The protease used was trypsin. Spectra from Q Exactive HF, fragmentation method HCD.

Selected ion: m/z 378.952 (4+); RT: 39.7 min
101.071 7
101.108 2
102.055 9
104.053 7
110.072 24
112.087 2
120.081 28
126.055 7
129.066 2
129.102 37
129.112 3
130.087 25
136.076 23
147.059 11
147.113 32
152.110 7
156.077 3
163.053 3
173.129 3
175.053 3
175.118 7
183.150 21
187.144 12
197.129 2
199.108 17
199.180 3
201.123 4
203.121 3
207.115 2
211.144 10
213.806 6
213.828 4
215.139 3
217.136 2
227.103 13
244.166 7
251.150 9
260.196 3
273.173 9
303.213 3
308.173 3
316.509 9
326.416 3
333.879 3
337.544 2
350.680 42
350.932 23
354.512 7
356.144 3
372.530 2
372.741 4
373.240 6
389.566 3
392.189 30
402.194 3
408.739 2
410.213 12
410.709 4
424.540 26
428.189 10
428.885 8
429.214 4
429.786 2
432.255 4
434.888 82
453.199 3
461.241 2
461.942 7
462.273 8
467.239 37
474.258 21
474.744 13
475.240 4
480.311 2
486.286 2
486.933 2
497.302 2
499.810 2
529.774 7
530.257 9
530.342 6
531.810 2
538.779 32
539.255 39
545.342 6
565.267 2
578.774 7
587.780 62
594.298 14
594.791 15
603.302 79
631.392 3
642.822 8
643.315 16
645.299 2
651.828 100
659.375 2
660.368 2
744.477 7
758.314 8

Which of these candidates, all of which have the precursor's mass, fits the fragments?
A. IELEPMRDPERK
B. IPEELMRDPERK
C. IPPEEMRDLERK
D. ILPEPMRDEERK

Candidate C. How many b and y ions match? 5 for A, 8 for B, 16 for C and 5 for D.

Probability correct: 0.99
Fragment assignments: 101.108: imm. K; 102.055: imm. E; 104.053: imm. M; 112.087: imm. R-NH3; 129.102: y1-H2O; 129.112: imm. R; 130.087: y1-NH3; 147.113: y1; 152.110: y2^2; 183.150: a2; 199.108: internal PE-CO; 211.144: b2; 227.103: internal PE; 273.173: y4^2; 303.213: y2; 316.509: y7^3; 326.416: y10^4; 350.680: y11^4; 350.932: y11^4+i; 356.144: internal PEE; 408.739: y6^2; 432.255: y3; 434.888: y10^3; 453.199: internal PPEE; 467.239: y11^3; 474.258: y7^2; 529.774: y8-H2O^2; 538.779: y8^2; 545.342: y4; 594.298: y9-H2O^2; 594.791: y9-NH3^2; 603.302: y9^2; 642.822: y10-H2O^2; 643.315: y10-NH3^2; 651.828: y10^2; 660.368: y5; 758.314: internal PEEMRD